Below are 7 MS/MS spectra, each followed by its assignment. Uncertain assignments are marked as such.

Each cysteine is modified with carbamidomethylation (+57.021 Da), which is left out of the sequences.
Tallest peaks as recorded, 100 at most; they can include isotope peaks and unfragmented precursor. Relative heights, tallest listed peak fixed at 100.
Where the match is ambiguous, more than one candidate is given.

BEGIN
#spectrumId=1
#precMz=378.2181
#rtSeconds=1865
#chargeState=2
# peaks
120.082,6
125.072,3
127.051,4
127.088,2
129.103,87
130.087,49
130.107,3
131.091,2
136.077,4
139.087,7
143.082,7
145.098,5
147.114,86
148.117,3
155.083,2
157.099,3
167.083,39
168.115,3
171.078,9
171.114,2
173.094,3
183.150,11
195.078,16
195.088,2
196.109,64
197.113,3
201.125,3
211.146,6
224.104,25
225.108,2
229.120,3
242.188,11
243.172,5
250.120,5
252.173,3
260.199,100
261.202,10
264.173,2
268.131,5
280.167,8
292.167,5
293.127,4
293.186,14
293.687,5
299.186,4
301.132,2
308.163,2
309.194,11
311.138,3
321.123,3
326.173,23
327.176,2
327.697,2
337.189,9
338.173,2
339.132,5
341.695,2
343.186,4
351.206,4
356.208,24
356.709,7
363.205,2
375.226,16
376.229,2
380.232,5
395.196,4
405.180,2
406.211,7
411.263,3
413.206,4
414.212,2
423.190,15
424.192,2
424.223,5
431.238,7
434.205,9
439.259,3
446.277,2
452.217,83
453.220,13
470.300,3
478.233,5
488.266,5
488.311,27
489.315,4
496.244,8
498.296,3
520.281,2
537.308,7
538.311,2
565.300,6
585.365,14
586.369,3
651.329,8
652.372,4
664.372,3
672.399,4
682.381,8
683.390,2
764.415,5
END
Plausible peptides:
1. T(-h2o)SPLDLK - 75%
2. TS(-h2o)PLDLK - 15%
The fragments leave the site open.
Peak identities under the best match: 147.114: y(1), 260.199: y(2), 375.226: y(3), 488.311: y(4), 585.365: y(5), 293.186: y(5)^2+, 672.399: y(6), 171.078: b(2), 268.131: b(3), 496.244: b(5), 129.103: y(1)-18, 130.087: y(1)-17, 242.188: y(2)-18, 243.172: y(2)-17, 470.300: y(4)-18, 327.697: y(6)-18^2+, 250.120: b(3)-18, 363.205: b(4)-18, 478.233: b(5)-18, 143.082: a(2), 326.173: internal-PLD, 413.206: internal-SPLD, 439.259: internal-PLDL, 130.107: y(1)-18 13C, 131.091: y(1)-17 13C, 148.117: y(1) 13C, 261.202: y(2) 13C, 293.687: y(5)^2+ 13C, 327.176: internal-PLD 13C, 376.229: y(3) 13C, 414.212: internal-SPLD 13C, 489.315: y(4) 13C, 586.369: y(5) 13C

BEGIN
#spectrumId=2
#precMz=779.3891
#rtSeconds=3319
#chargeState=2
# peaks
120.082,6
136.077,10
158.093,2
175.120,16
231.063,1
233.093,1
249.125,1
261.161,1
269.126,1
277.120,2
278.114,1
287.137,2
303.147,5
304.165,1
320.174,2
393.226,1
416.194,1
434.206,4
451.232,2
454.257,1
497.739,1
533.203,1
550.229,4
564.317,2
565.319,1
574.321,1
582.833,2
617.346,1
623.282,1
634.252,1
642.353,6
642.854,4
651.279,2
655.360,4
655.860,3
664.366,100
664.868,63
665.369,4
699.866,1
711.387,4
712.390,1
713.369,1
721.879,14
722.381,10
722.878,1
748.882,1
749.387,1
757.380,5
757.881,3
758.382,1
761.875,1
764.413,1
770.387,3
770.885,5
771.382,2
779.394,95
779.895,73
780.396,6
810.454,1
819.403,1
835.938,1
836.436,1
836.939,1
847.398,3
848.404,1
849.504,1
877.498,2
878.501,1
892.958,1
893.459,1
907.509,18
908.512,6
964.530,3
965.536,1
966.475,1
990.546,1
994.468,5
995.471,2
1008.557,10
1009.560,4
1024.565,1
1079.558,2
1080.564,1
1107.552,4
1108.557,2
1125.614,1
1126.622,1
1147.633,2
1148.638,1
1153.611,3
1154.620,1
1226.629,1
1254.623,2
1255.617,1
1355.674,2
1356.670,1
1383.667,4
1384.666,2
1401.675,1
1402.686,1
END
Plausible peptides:
1. DDYRTPVFIFER - 99%
Peak identities: 175.120: y(1), 304.165: y(2), 451.232: y(3), 564.317: y(4), 711.387: y(5), 810.454: y(6), 907.509: y(7), 454.257: y(7)^2+, 1008.557: y(8), 582.833: y(9)^2+, 664.366: y(10)^2+, 721.879: y(11)^2+, 231.063: b(2), 550.229: b(4), 651.279: b(5), 847.398: b(7), 994.468: b(8), 497.739: b(8)^2+, 1107.552: b(9), 1254.623: b(10), 1383.667: b(11), 158.093: y(1)-17, 287.137: y(2)-17, 434.206: y(3)-17, 990.546: y(8)-18, 1147.633: y(9)-17, 574.321: y(9)-17^2+, 655.360: y(10)-18^2+, 713.369: y(11)-17^2+, 533.203: b(4)-17, 634.252: b(5)-17, 623.282: a(5), 819.403: a(7), 966.475: a(8), 1079.558: a(9), 1226.629: a(10), 1355.674: a(11), 770.387: prec-18^2+, 770.885: prec-17^2+, 779.394: prec^2+, 249.125: internal-FE-28, 261.161: internal-FI, 277.120: internal-FE, 320.174: internal-YR, 120.082: imm F, 136.077: imm Y, 565.319: y(4) 13C, 655.860: y(10)-18^2+ 13C, 664.868: y(10)^2+ 13C, 665.369: y(10)^2+ 13C2, 712.390: y(5) 13C, 722.381: y(11)^2+ 13C, 722.878: y(11)^2+ 13C2, 771.382: prec-17^2+ 13C, 779.895: prec^2+ 13C, 780.396: prec^2+ 13C2, 848.404: b(7) 13C, 908.512: y(7) 13C, 995.471: b(8) 13C, 1009.560: y(8) 13C, 1080.564: a(9) 13C, 1108.557: b(9) 13C, 1148.638: y(9)-17 13C, 1255.617: b(10) 13C, 1356.670: a(11) 13C, 1384.666: b(11) 13C

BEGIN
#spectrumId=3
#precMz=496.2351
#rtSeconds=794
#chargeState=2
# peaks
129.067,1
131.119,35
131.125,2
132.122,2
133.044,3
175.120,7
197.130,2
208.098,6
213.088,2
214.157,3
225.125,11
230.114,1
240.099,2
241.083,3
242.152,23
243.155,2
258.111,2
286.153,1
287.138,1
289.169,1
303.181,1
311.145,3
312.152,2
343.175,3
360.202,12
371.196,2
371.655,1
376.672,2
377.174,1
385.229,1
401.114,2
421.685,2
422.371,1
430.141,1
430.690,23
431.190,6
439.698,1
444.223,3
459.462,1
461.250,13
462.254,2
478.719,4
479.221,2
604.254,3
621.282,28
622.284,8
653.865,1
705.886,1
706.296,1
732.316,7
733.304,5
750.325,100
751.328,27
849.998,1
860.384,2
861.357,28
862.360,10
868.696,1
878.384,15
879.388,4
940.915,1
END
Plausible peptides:
1. LQECTGQR - 99%
Peak identities: 175.120: y(1), 303.181: y(2), 360.202: y(3), 461.250: y(4), 621.282: y(5), 311.145: y(5)^2+, 750.325: y(6), 878.384: y(7), 439.698: y(7)^2+, 242.152: b(2), 371.196: b(3), 286.153: y(2)-17, 343.175: y(3)-17, 444.223: y(4)-17, 604.254: y(5)-17, 732.316: y(6)-18, 733.304: y(6)-17, 861.357: y(7)-17, 430.690: y(7)-18^2+, 225.125: b(2)-17, 214.157: a(2), 230.114: internal-QE-28, 240.099: internal-QE-18, 258.111: internal-QE, 287.138: internal-TGQ, 133.044: imm C(cam), 243.155: b(2) 13C, 431.190: y(7)-18^2+ 13C, 462.254: y(4) 13C, 622.284: y(5) 13C, 751.328: y(6) 13C, 862.360: y(7)-17 13C, 879.388: y(7) 13C

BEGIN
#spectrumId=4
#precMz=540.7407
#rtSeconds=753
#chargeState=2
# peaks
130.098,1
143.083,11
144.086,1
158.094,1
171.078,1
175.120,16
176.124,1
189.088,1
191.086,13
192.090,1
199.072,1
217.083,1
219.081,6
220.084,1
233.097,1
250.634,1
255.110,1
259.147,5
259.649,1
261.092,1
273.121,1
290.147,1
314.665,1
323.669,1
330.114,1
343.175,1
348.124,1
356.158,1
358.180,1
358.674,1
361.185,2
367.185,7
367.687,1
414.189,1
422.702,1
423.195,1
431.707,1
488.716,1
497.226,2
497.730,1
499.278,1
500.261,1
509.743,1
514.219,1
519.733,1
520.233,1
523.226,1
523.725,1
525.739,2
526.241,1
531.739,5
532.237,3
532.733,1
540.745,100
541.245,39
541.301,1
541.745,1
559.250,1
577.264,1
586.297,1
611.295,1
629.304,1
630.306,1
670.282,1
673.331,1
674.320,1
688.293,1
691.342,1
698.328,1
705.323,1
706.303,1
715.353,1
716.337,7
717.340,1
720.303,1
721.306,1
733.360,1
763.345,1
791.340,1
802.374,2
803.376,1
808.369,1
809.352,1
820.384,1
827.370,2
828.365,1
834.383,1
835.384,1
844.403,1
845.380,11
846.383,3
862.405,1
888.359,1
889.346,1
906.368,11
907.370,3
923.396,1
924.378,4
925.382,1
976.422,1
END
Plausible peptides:
1. SMESERADR - 99%
Peak identities: 175.120: y(1), 290.147: y(2), 361.185: y(3), 259.147: y(4)^2+, 323.669: y(5)^2+, 733.360: y(6), 367.185: y(6)^2+, 862.405: y(7), 431.707: y(7)^2+, 497.226: y(8)^2+, 219.081: b(2), 348.124: b(3), 720.303: b(6), 791.340: b(7), 906.368: b(8), 158.094: y(1)-17, 273.121: y(2)-17, 343.175: y(3)-18, 499.278: y(4)-18, 500.261: y(4)-17, 250.634: y(4)-17^2+, 629.304: y(5)-17, 314.665: y(5)-18^2+, 715.353: y(6)-18, 716.337: y(6)-17, 358.180: y(6)-18^2+, 358.674: y(6)-17^2+, 844.403: y(7)-18, 845.380: y(7)-17, 422.702: y(7)-18^2+, 423.195: y(7)-17^2+, 976.422: y(8)-17, 488.716: y(8)-17^2+, 330.114: b(3)-18, 888.359: b(8)-18, 889.346: b(8)-17, 191.086: a(2), 763.345: a(7), 531.739: prec-18^2+, 540.745: prec^2+, 189.088: internal-ES-28, 199.072: internal-ES-18, 217.083: internal-ES, 233.097: internal-ME-28, 261.092: internal-ME, 176.124: y(1) 13C, 192.090: a(2) 13C, 220.084: b(2) 13C, 259.649: y(4)^2+ 13C, 367.687: y(6)^2+ 13C, 497.730: y(8)^2+ 13C, 532.237: prec-18^2+ 13C, 532.733: prec-18^2+ 13C2, 541.245: prec^2+ 13C, 541.745: prec^2+ 13C2, 630.306: y(5)-17 13C, 717.340: y(6)-17 13C, 721.306: b(6) 13C, 846.383: y(7)-17 13C, 907.370: b(8) 13C

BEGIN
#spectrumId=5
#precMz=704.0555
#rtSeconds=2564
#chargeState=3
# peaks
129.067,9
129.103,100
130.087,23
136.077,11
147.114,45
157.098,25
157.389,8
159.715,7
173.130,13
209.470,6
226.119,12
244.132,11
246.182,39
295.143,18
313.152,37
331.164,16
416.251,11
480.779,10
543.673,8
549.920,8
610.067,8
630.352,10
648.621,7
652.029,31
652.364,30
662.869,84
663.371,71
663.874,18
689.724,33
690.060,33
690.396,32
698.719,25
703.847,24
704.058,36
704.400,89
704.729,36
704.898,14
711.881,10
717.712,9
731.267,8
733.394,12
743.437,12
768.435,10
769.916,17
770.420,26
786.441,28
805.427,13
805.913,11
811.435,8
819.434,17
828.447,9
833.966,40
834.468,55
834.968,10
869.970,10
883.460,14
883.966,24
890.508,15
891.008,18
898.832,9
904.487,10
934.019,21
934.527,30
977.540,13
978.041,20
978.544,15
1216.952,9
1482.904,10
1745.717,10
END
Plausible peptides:
1. (carb)-LSSIKVDTRYTTTQQVVK - 90%
Peak identities: 147.114: y(1), 246.182: y(2), 173.130: y(3)^2+, 662.869: y(11)^2+, 769.916: y(13)^2+, 833.966: y(14)^2+, 890.508: y(15)^2+, 934.019: y(16)^2+, 977.540: y(17)^2+, 652.029: y(17)^3+, 157.098: b(1), 244.132: b(2), 331.164: b(3), 786.441: b(7), 819.434: b(14)^2+, 883.460: b(15)^2+, 130.087: y(1)-17, 226.119: b(2)-18, 313.152: b(3)-18, 768.435: b(7)-18, 129.103: a(1), 704.058: prec^3+, 416.251: internal-SSIK, 136.077: imm Y, 652.364: y(17)^3+ 13C, 663.371: y(11)^2+ 13C, 663.874: y(11)^2+ 13C2, 770.420: y(13)^2+ 13C, 834.468: y(14)^2+ 13C, 834.968: y(14)^2+ 13C2, 883.966: b(15)^2+ 13C, 891.008: y(15)^2+ 13C, 934.527: y(16)^2+ 13C, 978.041: y(17)^2+ 13C, 978.544: y(17)^2+ 13C2

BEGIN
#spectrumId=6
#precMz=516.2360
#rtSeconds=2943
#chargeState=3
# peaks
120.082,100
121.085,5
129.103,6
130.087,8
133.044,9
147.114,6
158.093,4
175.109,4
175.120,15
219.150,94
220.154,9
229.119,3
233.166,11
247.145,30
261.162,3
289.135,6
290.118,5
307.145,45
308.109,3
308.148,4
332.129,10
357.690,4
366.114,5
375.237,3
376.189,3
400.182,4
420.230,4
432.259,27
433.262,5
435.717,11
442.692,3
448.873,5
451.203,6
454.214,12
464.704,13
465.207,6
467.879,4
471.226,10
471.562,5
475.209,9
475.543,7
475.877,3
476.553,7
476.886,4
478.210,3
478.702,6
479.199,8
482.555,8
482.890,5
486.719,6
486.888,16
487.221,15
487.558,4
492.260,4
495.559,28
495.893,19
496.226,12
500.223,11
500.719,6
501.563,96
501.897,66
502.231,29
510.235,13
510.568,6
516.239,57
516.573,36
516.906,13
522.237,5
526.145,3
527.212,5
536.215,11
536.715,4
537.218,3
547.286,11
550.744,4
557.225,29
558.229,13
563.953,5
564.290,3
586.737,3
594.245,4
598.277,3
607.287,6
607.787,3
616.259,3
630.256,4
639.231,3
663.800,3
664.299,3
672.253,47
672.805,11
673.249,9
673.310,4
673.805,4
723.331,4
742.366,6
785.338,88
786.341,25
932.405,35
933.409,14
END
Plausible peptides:
1. TTMILLCEDGSLR with a calcium ion in place of two protons (+37.947 Da); the site is not settled - 40%
2. something else - 60%
Peak identities: 175.120: y(1), 375.237: y(3), 432.259: y(4), 547.286: y(5), 550.744: y(9)^2+, 607.287: y(10)^2+, 672.805: y(11)^2+, 448.873: y(11)^3+, 723.331: y(12)^2+, 482.555: y(12)^3+, 158.093: y(1)-17, 598.277: y(10)-18^2+, 663.800: y(11)-18^2+, 664.299: y(11)-17^2+, 175.109: a(2), 510.235: prec-18^3+, 516.239: prec^3+, 133.044: imm C(cam), 433.262: y(4) 13C, 482.890: y(12)^3+ 13C, 510.568: prec-18^3+ 13C, 516.573: prec^3+ 13C, 516.906: prec^3+ 13C2, 607.787: y(10)^2+ 13C, 673.310: y(11)^2+ 13C

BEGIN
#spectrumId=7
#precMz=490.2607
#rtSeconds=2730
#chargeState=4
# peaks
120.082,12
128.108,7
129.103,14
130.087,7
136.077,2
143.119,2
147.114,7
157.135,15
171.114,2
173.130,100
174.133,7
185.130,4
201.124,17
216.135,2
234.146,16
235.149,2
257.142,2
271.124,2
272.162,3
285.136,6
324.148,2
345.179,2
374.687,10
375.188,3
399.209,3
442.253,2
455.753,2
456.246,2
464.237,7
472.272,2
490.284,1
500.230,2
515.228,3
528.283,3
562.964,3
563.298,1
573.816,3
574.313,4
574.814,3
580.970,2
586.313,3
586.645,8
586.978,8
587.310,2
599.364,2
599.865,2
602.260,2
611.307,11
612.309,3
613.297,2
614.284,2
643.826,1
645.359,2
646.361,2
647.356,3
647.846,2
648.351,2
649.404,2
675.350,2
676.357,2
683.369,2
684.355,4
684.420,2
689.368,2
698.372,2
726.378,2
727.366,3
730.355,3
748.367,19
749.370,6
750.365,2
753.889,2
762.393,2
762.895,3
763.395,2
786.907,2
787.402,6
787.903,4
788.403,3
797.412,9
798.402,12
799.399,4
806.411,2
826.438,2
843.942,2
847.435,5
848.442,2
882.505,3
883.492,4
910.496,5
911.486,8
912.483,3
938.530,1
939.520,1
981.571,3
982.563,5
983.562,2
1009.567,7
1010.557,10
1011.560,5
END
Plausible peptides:
1. SIAIMRPNN(deam)LVHFTESK - 75%
2. SIAIMRPN(deam)NLVHFTESK - 20%
The fragments leave the site open.
Peak identities under the best match: 147.114: y(1), 234.146: y(2), 464.237: y(4), 611.307: y(5), 748.367: y(6), 374.687: y(6)^2+, 847.435: y(7), 643.826: y(11)^2+, 787.402: y(13)^2+, 843.942: y(14)^2+, 562.964: y(14)^3+, 586.645: y(15)^3+, 201.124: b(2), 272.162: b(3), 883.492: b(8), 129.103: y(1)-18, 130.087: y(1)-17, 216.135: y(2)-18, 345.179: y(3)-18, 730.355: y(6)-18, 173.130: a(2), 157.135: internal-IA-28, 185.130: internal-IA, 257.142: internal-HF-28, 285.136: internal-HF, 472.272: internal-AIMR, 515.228: internal-HFTE, 120.082: imm F, 174.133: a(2) 13C, 235.149: y(2) 13C, 375.188: y(6)^2+ 13C, 563.298: y(14)^3+ 13C, 586.978: y(15)^3+ 13C, 587.310: y(15)^3+ 13C2, 612.309: y(5) 13C, 749.370: y(6) 13C, 787.903: y(13)^2+ 13C, 788.403: y(13)^2+ 13C2, 848.442: y(7) 13C

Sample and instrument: Digested with trypsin. MS/MS on Orbitrap Exploris 480, fragmentation by HCD.